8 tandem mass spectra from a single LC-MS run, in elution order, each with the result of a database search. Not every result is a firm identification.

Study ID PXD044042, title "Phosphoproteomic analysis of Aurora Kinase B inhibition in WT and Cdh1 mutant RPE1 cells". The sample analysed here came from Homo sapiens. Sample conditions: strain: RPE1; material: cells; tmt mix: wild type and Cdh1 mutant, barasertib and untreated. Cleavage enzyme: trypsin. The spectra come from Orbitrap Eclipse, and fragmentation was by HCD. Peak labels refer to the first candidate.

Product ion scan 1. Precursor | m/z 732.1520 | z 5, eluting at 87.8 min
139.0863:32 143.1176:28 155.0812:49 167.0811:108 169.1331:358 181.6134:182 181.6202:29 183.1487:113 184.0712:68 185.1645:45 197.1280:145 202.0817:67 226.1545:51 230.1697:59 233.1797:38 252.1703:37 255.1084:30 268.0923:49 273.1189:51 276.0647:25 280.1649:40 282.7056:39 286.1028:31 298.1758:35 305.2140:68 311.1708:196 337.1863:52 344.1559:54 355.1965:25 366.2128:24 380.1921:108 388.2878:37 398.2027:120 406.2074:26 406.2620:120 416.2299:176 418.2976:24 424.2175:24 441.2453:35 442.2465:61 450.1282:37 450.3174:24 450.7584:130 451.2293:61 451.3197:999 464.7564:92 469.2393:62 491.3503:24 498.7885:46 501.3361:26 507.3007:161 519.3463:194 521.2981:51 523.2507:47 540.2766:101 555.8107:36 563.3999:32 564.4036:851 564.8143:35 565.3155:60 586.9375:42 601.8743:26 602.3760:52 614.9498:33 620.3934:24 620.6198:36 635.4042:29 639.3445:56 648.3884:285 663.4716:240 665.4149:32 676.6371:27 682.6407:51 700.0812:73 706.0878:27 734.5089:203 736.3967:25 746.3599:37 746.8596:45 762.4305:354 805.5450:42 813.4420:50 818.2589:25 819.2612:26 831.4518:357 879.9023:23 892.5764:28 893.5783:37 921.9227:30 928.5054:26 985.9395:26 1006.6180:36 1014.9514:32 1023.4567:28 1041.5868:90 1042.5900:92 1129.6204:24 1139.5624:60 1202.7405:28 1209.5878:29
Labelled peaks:
ion	m/z
y(1)	451.3197
y(2)	564.4036
y(2) 2+	282.7056
y(3)	663.4716
y(4)	734.5089
y(5)	805.5450
y(6)	892.5764
y(7)	1006.6180
y(9)	1202.7405
y(9) 2+	601.8743
b(1)	406.2620
b(2)	519.3463
b(3)	648.3884
b(4)	762.4305
b(7)	1139.5624
b(2)-H2O	501.3361
b(5)-H3PO4	831.4518
b(6)-H3PO4	928.5054
b(7)-H3PO4	1041.5868
a(2)	491.3503
a(3)	620.3934
GP internal	155.0812
PV-CO internal	169.1331
NS-H2O internal	184.0712
PV internal	197.1280
NS internal	202.0817
NSA-H2O internal	255.1084
NSA internal	273.1189
C[+57.0215]D internal	276.0647
PIS-H2O internal	280.1649
PIS internal	298.1758
PVN internal	311.1708
NSAA internal	344.1559
PVNS internal	398.2027
PVNSA internal	469.2393
PVNSAA internal	540.2766
whole tag	305.2140
b(7)-H3PO4 iso1	1042.5900
Assignment: [+304.2071]-TLENS[+79.9663]PISS[+79.9663]C[+57.0215]DTSDTEGPVPVNSAAVLK[+304.2071] - very low, 30%; or [+304.2071]-TLENS[+79.9663]PISSC[+57.0215]DTS[+79.9663]DTEGPVPVNSAAVLK[+304.2071] - very low, 30%; or [+304.2071]-TLENS[+79.9663]PISSC[+57.0215]DT[+79.9663]SDTEGPVPVNSAAVLK[+304.2071] - very low, 15%; or [+304.2071]-TLENS[+79.9663]PISSC[+57.0215]DTSDT[+79.9663]EGPVPVNSAAVLK[+304.2071] - very low, 15%

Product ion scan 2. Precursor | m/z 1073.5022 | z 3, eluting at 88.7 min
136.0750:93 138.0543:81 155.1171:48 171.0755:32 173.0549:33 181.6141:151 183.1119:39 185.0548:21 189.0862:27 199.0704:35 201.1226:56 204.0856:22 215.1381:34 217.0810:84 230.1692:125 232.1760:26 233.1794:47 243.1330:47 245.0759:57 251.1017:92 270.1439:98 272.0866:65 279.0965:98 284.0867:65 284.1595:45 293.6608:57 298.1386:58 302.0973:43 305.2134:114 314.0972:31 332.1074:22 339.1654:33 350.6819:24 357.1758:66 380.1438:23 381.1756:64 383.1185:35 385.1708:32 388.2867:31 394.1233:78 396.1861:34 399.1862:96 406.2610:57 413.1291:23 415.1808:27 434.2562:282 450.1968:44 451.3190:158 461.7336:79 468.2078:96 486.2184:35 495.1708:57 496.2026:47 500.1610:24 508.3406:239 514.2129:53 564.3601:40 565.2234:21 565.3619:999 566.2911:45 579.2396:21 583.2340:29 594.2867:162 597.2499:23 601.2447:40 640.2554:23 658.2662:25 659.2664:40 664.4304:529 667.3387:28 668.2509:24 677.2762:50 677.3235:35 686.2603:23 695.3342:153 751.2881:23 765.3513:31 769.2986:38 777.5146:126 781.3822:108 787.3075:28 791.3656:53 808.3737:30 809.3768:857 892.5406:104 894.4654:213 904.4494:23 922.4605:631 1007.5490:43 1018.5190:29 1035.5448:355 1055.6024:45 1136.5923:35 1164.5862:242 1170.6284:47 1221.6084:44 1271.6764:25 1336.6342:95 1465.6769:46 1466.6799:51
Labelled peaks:
ion	m/z
y(1)	451.3190
y(2)	508.3406
y(3)	565.3619
y(4)	664.4304
y(5)	777.5146
y(6)	892.5406
y(7)	1055.6024
y(8)	1170.6284
y(9)	1271.6764
b(1)	434.2562
b(2)	594.2867
b(3)	695.3342
b(4)	809.3768
b(5)	922.4605
b(6)	1035.5448
b(7)	1164.5862
b(8)	1221.6084
b(9)	1336.6342
b(10)	1465.6769
b(3)-H2O	677.3235
b(4)-H2O	791.3656
b(5)-H2O	904.4494
b(6)-NH3	1018.5190
a(1)	406.2610
a(2)	566.2911
a(3)	667.3387
a(4)	781.3822
a(5)	894.4654
a(6)	1007.5490
a(7)	1136.5923
GD internal	173.0549
ES-CO internal	189.0862
ES-H2O internal	199.0704
LT internal	215.1381
ES internal	217.0810
LE internal	243.1330
DE internal	245.0759
DY-CO internal	251.1017
DY internal	279.0965
EGD-H2O internal	284.0867
EGD internal	302.0973
DES-H2O internal	314.0972
DES internal	332.1074
TDY internal	380.1438
DYD internal	394.1233
LEGD internal	415.1808
TDYD internal	495.1708
imm Y	136.0750
whole tag	305.2134
b(10) iso1	1466.6799
Assignment: [+304.2071]-EC[+57.0215]TNILEGDESDS[+79.9663]LTDYDIVGGK[+304.2071] - low, 60%; or [+304.2071]-EC[+57.0215]TNILEGDES[+79.9663]DSLTDYDIVGGK[+304.2071] - very low, 35%

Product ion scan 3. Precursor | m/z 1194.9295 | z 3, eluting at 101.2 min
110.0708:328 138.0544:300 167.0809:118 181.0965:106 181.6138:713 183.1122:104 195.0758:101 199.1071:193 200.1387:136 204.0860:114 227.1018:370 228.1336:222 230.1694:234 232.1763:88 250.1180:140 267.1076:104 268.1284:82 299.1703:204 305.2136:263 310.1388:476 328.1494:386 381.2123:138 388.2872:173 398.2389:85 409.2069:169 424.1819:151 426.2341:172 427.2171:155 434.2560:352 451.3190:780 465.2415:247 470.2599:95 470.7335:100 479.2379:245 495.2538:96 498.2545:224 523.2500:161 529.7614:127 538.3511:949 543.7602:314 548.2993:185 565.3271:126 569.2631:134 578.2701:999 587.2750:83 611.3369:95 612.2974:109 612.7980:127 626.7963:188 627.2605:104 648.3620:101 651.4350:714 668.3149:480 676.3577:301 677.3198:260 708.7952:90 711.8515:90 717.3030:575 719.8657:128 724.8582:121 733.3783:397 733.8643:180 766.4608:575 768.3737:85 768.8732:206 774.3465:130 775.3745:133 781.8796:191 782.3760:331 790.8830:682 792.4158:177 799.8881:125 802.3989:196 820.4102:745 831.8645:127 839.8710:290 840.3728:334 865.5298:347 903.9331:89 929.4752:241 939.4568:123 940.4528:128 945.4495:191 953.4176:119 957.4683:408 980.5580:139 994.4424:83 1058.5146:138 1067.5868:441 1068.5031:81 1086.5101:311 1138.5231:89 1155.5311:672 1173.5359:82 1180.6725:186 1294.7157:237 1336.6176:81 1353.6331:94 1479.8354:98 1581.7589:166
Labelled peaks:
ion	m/z
y(1)	451.3190
y(2)	538.3511
y(3)	651.4350
y(4)	766.4608
y(5)	865.5298
y(6)	980.5580
y(7)	1067.5868
y(8)	1180.6725
y(9)	1294.7157
b(1)	434.2560
b(2)	548.2993
b(3)	676.3577
b(4)	733.3783
b(5)	820.4102
b(6)	957.4683
b(6) 2+	479.2379
b(7)	1086.5101
b(7) 2+	543.7602
b(8) 2+	627.2605
b(12) 2+	839.8710
b(5)-H2O	802.3989
b(6)-H2O	939.4568
b(7)-H2O	1068.5031
b(8)-H3PO4	1155.5311
b(8)-H3PO4 2+	578.2701
b(9)-H3PO4 2+	626.7963
b(10)-H3PO4	1353.6331
b(10)-H3PO4 2+	677.3198
b(10)-H2O 2+	717.3030
b(11)-H3PO4 2+	733.8643
b(12)-H3PO4 2+	790.8830
b(14)-H3PO4 2+	903.9331
b(15)-H2O 2+	994.4424
a(3)	648.3620
a(5)	792.4158
a(6)	929.4752
a(7)	1058.5146
PT-H2O internal	181.0965
PT internal	199.1071
LN-CO internal	200.1387
PE internal	227.1018
LN internal	228.1336
HE internal	267.1076
AIN internal	299.1703
PET-H2O internal	310.1388
PET internal	328.1494
VAIN internal	398.2389
PTLN internal	426.2341
PETV internal	427.2171
PETVA internal	498.2545
PETVAI internal	611.3369
imm H	110.0708
whole tag	305.2136
b(12) 2+ iso1	840.3728
b(6)-H2O iso1	940.4528
Assignment: [+304.2071]-ENQGSHES[+79.9663]PTLNPETVAINLSDVDLSK[+304.2071] - high, 95%

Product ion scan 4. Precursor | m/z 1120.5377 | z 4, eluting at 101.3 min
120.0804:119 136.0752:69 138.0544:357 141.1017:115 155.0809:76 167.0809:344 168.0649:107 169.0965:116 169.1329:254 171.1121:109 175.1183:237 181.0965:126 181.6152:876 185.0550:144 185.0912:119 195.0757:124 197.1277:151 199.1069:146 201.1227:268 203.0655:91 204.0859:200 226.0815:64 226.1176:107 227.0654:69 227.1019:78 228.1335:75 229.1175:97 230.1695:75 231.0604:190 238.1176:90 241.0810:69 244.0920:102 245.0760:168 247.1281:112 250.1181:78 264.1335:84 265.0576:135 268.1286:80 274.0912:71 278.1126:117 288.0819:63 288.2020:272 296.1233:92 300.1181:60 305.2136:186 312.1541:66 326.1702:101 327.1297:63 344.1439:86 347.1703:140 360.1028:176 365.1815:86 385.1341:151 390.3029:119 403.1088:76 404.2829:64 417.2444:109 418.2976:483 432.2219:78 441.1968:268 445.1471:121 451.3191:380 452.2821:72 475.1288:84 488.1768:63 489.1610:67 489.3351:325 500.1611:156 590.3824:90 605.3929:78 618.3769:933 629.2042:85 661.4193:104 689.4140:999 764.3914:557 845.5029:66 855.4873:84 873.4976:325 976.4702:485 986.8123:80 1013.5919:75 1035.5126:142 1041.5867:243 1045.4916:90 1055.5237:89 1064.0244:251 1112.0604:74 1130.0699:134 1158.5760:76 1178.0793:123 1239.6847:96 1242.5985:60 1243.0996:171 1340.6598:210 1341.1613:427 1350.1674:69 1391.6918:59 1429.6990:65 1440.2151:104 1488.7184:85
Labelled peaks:
ion	m/z
y(1)	175.1183
y(2)	288.2020
y(3)	417.2444
y(6)	764.3914
y(8)	976.4702
b(1)	418.2976
b(2)	489.3351
b(3)	618.3769
b(4)	689.4140
b(6)	873.4976
b(8)	1041.5867
b(10)	1239.6847
y(9)-H3PO4	1045.4916
y(10)-H3PO4	1158.5760
y(19)-H3PO4 2+	1035.5126
y(20)-H3PO4 2+	1064.0244
y(22)-H3PO4 2+	1178.0793
y(23)-H3PO4 2+	1242.5985
y(25)-H3PO4 2+	1340.6598
b(6)-H2O	855.4873
a(1)	390.3029
a(3)	590.3824
a(4)	661.4193
a(6)	845.5029
a(8)	1013.5919
PVE internal	326.1702
VED internal	344.1439
PVED internal	441.1968
imm F	120.0804
whole tag	305.2136
y(23)-H3PO4 2+ iso1	1243.0996
y(25)-H3PO4 2+ iso1	1341.1613
Assignment: [+304.2071]-LAEAPSPAPTPS[+79.9663]PTPVEDLGPQTSTSPGRLS[+79.9663]PDFAEELR - low, 60%; or [+304.2071]-LAEAPSPAPTPSPT[+79.9663]PVEDLGPQTSTSPGRLS[+79.9663]PDFAEELR - very low, 25%; or none of these - very low, 15%

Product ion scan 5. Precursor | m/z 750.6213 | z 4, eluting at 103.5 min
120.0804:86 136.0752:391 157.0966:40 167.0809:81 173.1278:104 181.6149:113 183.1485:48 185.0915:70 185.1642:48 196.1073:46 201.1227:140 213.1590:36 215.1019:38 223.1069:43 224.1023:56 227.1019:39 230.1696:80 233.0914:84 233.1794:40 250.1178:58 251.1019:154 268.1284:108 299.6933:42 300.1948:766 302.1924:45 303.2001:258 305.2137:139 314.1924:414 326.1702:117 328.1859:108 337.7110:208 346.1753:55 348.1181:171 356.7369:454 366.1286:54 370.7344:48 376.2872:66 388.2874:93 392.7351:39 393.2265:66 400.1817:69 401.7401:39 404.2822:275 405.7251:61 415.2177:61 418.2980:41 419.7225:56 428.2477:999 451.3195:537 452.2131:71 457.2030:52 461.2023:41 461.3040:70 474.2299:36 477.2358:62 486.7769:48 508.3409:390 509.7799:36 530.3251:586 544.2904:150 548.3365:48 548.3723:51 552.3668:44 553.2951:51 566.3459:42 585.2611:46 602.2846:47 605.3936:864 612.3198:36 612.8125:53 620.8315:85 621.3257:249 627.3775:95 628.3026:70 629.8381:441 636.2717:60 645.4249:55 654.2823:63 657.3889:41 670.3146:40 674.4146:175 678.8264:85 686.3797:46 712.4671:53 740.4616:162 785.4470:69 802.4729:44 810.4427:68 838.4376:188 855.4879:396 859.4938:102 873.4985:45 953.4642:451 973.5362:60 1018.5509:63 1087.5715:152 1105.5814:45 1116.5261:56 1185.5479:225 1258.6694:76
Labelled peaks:
ion	m/z
y(1)	451.3195
y(2)	508.3409
y(3)	605.3936
y(3) 2+	303.2001
y(10) 2+	678.8264
b(1)	404.2822
b(2)	461.3040
b(3)	628.3026
b(5)	838.4376
b(6)	953.4642
b(7)	1116.5261
y(4)-H3PO4	674.4146
y(4)-H3PO4 2+	337.7110
y(5)-H3PO4	802.4729
y(5)-H3PO4 2+	401.7401
y(6)-H3PO4	859.4938
y(7)-H3PO4	973.5362
y(10)-H3PO4	1258.6694
y(10)-H3PO4 2+	629.8381
y(10)-NH3 2+	670.3146
y(11)-H3PO4 2+	686.3797
b(3)-H3PO4	530.3251
b(4)-H3PO4	627.3775
b(5)-H3PO4	740.4616
b(6)-H3PO4	855.4879
b(7)-H3PO4	1018.5509
b(8)-H3PO4	1105.5814
b(8)-H2O	1185.5479
a(1)	376.2872
a(5)	810.4427
PS-CO internal	157.0966
PS-H2O internal	167.0809
SL-CO internal	173.1278
PS internal	185.0915
LV-CO internal	185.1642
SL internal	201.1227
LV internal	213.1590
VD internal	215.1019
YS-CO internal	223.1069
YS-H2O internal	233.0914
YS internal	251.1019
PLD internal	326.1702
LVD internal	328.1859
DYS-H2O internal	348.1181
DYS internal	366.1286
PSTN internal	400.1817
SLVD internal	415.2177
PSTNG internal	457.2030
PSTNGQ internal	585.2611
imm Y	136.0752
whole tag	305.2137
Assignment: [+304.2071]-VGS[+79.9663]PLDYSLVDLPSTNGQS[+79.9663]PGK[+304.2071] - very high, 99%

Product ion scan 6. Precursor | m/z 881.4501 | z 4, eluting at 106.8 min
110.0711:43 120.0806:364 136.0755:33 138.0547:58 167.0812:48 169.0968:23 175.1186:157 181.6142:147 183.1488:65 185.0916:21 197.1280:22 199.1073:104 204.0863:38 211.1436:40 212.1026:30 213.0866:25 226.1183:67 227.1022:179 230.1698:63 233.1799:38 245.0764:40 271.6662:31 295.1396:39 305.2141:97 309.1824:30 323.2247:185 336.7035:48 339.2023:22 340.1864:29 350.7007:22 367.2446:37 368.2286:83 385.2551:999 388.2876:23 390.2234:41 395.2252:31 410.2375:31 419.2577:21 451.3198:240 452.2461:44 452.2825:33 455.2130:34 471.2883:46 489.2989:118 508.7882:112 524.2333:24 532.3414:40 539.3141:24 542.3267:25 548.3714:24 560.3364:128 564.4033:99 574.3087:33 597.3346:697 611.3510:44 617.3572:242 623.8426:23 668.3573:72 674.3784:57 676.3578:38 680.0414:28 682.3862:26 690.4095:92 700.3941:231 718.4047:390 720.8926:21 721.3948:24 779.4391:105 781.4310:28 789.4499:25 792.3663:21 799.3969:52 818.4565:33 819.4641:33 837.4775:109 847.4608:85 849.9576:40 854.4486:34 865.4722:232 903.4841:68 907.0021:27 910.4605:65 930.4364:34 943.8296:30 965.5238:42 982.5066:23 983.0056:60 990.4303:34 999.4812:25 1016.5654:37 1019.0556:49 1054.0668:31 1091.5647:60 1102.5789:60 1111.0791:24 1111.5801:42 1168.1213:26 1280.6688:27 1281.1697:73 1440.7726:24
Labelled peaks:
ion	m/z
y(1)	451.3198
y(2)	611.3510
y(3)	682.3862
y(4)	779.4391
y(4) 2+	390.2234
b(3)	676.3578
b(5)	903.4841
b(6)	1016.5654
imm F	120.0806
whole tag	305.2141
Assignment: [+304.2071]-QQDLNIMVLASSSTVVM[+15.9949]QDESFPAC[+57.0215]K[+304.2071] - moderate, 75%; or [+304.2071]-QQDLNIM[+15.9949]VLASSSTVVMQDESFPAC[+57.0215]K[+304.2071] - very low, 15%

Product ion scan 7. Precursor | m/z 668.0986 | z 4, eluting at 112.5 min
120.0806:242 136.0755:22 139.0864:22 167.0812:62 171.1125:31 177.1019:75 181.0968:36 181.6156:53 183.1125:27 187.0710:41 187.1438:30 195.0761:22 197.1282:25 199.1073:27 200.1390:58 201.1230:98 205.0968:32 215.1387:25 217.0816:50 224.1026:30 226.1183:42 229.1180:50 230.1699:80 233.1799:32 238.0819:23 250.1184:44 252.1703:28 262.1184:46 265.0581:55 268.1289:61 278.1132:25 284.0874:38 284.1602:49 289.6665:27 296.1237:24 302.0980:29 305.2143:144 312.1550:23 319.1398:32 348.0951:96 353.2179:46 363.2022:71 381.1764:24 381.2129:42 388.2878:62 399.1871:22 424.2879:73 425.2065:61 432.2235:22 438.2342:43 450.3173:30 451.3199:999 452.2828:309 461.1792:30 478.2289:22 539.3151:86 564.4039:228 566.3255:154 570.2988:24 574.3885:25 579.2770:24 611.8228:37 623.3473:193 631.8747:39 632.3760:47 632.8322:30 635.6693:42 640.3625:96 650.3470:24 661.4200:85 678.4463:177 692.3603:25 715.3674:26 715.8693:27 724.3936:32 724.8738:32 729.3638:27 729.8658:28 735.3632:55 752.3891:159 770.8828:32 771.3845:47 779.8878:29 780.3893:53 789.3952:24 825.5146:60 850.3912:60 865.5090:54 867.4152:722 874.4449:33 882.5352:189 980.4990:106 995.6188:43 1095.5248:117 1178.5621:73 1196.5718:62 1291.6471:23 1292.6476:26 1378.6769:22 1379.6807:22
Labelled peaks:
ion	m/z
y(1)	451.3199
y(2)	564.4039
y(3)	678.4463
y(4)	825.5146
y(5)	882.5352
y(6)	995.6188
b(1)	452.2828
b(2)	566.3255
b(3)	623.3473
b(4)	752.3891
b(5)	867.4152
b(6)	980.4990
b(7)	1095.5248
b(8)	1196.5718
y(3)-NH3	661.4200
y(5)-NH3	865.5090
y(9)-H3PO4 2+	631.8747
b(4)-NH3	735.3632
b(5)-NH3	850.3912
b(8)-H2O	1178.5621
b(9)-H2O	1291.6471
b(10)-H3PO4	1378.6769
a(1)	424.2879
a(4)	724.3936
LG internal	171.1125
GF-CO internal	177.1019
PT-H2O internal	181.0968
GE internal	187.0710
TI-CO internal	187.1438
TI-H2O internal	197.1282
PT internal	199.1073
DI-CO internal	201.1230
GF internal	205.0968
TI internal	215.1387
DT internal	217.0816
DI internal	229.1180
FN internal	262.1184
S[+79.9663]P internal	265.0581
GED-H2O internal	284.0874
GED internal	302.0980
GFN internal	319.1398
LGFN internal	432.2235
imm F	120.0806
whole tag	305.2143
y(9)-H3PO4 2+ iso1	632.3760
b(9)-H2O iso1	1292.6476
b(10)-H3PO4 iso1	1379.6807
Assignment: [+304.2071]-FNGEDIDTIS[+79.9663]PTLGFNIK[+304.2071] - high, 95%

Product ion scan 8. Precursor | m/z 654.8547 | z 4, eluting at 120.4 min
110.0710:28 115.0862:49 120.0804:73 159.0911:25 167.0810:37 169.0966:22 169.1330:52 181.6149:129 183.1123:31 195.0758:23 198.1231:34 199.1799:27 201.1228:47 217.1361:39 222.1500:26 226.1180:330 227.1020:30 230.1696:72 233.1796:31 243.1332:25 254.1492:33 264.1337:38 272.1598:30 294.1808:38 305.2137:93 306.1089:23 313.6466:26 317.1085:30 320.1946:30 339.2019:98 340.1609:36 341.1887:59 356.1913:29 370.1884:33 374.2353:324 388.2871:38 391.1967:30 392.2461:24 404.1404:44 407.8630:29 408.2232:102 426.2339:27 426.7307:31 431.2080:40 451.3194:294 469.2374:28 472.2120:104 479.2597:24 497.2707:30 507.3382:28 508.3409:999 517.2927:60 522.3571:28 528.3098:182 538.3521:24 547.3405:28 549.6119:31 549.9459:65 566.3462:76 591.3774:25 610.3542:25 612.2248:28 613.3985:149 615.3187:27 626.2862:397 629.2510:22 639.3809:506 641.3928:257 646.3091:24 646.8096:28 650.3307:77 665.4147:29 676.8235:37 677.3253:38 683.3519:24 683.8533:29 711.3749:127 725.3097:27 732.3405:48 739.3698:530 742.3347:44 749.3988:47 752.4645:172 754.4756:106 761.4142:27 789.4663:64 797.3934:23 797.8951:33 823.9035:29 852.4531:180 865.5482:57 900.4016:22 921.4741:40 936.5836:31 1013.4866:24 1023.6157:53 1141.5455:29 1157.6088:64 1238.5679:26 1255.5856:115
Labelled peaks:
ion	m/z
y(1)	451.3194
y(2)	508.3409
y(3)	639.3809
y(3) 2+	320.1946
y(4)	752.4645
y(5)	865.5482
y(6)	936.5836
y(7)	1023.6157
b(1)	472.2120
b(3)	626.2862
b(4)	739.3698
b(5)	852.4531
b(8)	1141.5455
b(9)	1255.5856
b(3)-H3PO4	528.3098
b(4)-H3PO4	641.3928
b(5)-H3PO4	754.4756
b(6)-H2O	921.4741
b(9)-H3PO4	1157.6088
b(9)-NH3	1238.5679
a(4)	711.3749
LS-H2O internal	183.1123
PQ-CO internal	198.1231
LS internal	201.1228
PQ internal	226.1180
LSA-H2O internal	254.1492
LSA internal	272.1598
SDN internal	317.1085
PQL internal	339.2019
NPQ internal	340.1609
SSDN internal	404.1404
PQLS internal	426.2339
PQLSA internal	497.2707
PQLSAL internal	610.3542
whole tag	305.2137
Assignment: [+304.2071]-S[+79.9663]PGLLSSDNPQLSALLMGK[+304.2071] - very high, 99%